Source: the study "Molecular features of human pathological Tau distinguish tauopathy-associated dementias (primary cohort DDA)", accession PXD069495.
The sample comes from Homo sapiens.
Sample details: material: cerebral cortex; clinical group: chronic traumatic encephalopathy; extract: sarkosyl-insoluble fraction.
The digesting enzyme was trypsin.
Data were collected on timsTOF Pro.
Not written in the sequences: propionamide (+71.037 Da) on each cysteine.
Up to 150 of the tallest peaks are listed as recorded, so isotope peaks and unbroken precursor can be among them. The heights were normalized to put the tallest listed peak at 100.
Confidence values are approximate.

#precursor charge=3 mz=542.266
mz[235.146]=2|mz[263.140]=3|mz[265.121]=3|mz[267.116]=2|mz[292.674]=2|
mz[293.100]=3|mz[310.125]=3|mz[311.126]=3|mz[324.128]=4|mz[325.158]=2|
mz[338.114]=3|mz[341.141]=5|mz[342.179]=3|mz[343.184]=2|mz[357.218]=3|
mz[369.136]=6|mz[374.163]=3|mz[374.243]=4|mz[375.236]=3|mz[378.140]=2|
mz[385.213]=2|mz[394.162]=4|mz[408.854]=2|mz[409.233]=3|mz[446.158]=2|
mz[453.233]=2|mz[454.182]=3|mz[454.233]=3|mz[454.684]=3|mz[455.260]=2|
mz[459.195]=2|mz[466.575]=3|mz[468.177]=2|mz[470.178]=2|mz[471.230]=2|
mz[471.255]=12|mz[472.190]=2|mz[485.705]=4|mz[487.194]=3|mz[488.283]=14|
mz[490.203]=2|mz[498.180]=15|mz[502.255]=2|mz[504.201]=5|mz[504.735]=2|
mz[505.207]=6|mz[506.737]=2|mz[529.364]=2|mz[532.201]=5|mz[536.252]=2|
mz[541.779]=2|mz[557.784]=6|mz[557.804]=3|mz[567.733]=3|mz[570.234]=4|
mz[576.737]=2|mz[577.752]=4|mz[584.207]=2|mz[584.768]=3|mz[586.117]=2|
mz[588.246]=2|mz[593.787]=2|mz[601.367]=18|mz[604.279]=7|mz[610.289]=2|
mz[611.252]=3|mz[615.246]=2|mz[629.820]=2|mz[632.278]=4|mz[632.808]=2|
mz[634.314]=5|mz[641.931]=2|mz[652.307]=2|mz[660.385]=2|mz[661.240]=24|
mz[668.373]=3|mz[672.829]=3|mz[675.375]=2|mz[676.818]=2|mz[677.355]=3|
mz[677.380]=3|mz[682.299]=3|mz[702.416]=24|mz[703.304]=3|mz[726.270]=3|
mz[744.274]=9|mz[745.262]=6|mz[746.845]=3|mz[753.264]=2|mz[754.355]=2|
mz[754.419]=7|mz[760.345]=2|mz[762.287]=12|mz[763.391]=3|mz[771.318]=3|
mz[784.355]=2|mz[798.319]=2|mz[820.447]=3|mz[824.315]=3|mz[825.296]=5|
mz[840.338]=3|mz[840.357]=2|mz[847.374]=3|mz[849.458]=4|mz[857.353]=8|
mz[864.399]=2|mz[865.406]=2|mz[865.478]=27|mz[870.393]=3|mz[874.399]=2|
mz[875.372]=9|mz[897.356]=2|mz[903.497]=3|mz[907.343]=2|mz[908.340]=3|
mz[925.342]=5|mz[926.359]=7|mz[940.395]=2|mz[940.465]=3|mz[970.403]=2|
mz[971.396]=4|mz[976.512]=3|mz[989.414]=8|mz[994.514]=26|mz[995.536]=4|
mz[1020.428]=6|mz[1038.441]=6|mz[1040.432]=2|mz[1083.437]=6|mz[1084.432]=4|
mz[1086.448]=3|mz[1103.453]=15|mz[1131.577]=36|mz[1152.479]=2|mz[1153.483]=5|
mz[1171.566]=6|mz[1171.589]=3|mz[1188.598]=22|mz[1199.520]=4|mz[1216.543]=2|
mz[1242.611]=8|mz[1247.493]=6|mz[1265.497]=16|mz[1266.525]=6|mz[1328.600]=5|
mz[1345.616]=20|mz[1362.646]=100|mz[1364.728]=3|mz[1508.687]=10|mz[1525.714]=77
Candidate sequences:
  VYCGHEYTINNLK [confident, 99%]
Elemental formula: C72H109N19O22S | Matched intensity: 51% | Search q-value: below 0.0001 | Measured neutral mass: 1623.776 Da | Residues whose order the peaks leave open: N11-K13
Ion assignments: a2 (235.146), b2 (263.140), int(YT) (265.121), y5-NH3²⁺ (292.674), int(GHE) (324.128), int(INN) (342.179), y3-NH3 (357.218), int(CGH) (369.136), y3 (374.243), int(EYT) (394.162), int(INNL) (455.260), y4-NH3 (471.255), int(GHEY) (487.194), y4 (488.283), int(CGHE) (498.180), int(YCGH) (532.201), y9-NH3²⁺ (557.784), y5 (601.367), y11-H2O²⁺ (672.829), y6 (702.416), y12-H2O²⁺ (754.355), y7 (865.478), y8-H2O (976.512), y8 (994.514), y9 (1131.577), y10-NH3 (1171.566), y10 (1188.598), y11-NH3 (1345.616), y11 (1362.646), y12-NH3 (1508.687), y12 (1525.714)